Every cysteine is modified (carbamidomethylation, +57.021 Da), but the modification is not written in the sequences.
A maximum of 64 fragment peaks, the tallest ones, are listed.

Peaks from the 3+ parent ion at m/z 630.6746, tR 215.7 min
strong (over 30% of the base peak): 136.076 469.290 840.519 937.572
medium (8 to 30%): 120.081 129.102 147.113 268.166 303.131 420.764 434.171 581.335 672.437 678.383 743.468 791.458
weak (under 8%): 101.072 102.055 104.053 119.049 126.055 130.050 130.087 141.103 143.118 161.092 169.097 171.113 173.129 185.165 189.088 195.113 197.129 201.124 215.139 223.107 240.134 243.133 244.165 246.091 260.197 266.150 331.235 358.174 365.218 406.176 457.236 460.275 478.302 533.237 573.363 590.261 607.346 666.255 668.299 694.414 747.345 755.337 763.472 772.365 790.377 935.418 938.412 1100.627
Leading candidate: TSNMVGLSYPPAVIEALK
ID confidence: 99%
Also possible: none in contention
Molecular formula: C85H140N20O26S
Calculated mass: 1888.9968 Da
Precursor mass error: +2.7 ppm
Share of listed intensity explained: 85%
Bond coverage: 14 of 17
Source protein: Dual specificity calcium/calmodulin-dependent 3',5'-cyclic nucleotide phosphodiesterase 1C (PDE1C, Q14123)
Protein positions: 147-164
Precursor neutral mass: 1889.002 Da
Residues the ladder does not order: T1-S2, L7-S8, A12-V13
Annotated peaks: imm. E = 102.055, imm. M = 104.053, y1-H2O+ = 129.102, y1-NH3+ = 130.087, imm. Y = 136.076, int. PA-CO = 141.103, int. GL-CO = 143.118, y1+ = 147.113, a2+ = 161.092, int. PA = 169.097, int. GL = 171.113, int. LS-CO = 173.129, b2+ = 189.088, int. PP = 195.113, int. LS = 201.124, int. IE-CO = 215.139, int. IE = 243.133, int. NM = 246.091, y2+ = 260.197, int. PPA = 266.150, int. PAV = 268.166, b3+ = 303.131, y3+ = 331.235, int. YPP = 358.174, int. PPAV = 365.218, a4+ = 406.176, y8++ = 420.764, b4+ = 434.171, y4+ = 460.275, y9++ = 469.290, int. PPAVI = 478.302, b5+ = 533.237, y5+ = 573.363, int. PAVIEA = 581.335, b6+ = 590.261, int. PPAVIE = 607.346, y7+ = 743.468, b8-H2O+ = 772.365, b8+ = 790.377, y8+ = 840.519, y9+ = 937.572, y10+ = 1100.627

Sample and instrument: The material is from Homo sapiens. The sample: material: cell line; strain: OVCA433. The sample was digested using trypsin. How were the ions fragmented? By HCD.